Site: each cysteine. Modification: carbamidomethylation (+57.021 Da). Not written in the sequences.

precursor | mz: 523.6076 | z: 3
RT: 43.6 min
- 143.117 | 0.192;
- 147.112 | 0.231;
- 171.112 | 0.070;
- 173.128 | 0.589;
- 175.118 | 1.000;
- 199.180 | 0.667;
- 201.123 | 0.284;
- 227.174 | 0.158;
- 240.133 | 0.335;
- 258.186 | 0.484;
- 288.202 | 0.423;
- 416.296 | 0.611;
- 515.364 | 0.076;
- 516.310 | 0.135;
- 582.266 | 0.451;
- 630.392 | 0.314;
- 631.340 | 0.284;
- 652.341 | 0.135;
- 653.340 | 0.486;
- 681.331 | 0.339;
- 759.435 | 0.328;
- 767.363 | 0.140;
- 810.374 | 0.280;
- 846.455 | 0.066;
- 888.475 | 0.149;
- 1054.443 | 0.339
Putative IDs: {"YRDFVEEDVKIR": "very high"}
Modified residues: none; Formula: C70H109N19O22; Calculated mass: 1567.7995 Da; Cleavages seen: 8 of 11; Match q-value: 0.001; Stretches of unproven order: Y1-F4
Fragment annotation:
- 143.117 | 0.192 [?];
- 147.112 | 0.231 [?];
- 171.112 | 0.070 [?];
- 173.128 | 0.589 [?];
- 175.118 | 1.000 [y1];
- 199.180 | 0.667 [?];
- 201.123 | 0.284 [?];
- 227.174 | 0.158 [?];
- 240.133 | 0.335 [?];
- 258.186 | 0.484 [y4^2];
- 288.202 | 0.423 [y2];
- 416.296 | 0.611 [y3];
- 515.364 | 0.076 [y4];
- 516.310 | 0.135 [?];
- 582.266 | 0.451 [b4];
- 630.392 | 0.314 [y5];
- 631.340 | 0.284 [?];
- 652.341 | 0.135 [?];
- 653.340 | 0.486 [a5];
- 681.331 | 0.339 [b5];
- 759.435 | 0.328 [y6];
- 767.363 | 0.140 [?];
- 810.374 | 0.280 [b6];
- 846.455 | 0.066 [?];
- 888.475 | 0.149 [y7];
- 1054.443 | 0.339 [b8]

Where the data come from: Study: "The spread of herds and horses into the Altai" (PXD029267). Sample details: organism: Homo sapiens; material: dental calculus (ancient). Protein digestion was performed with trypsin. Run on Q Exactive HF.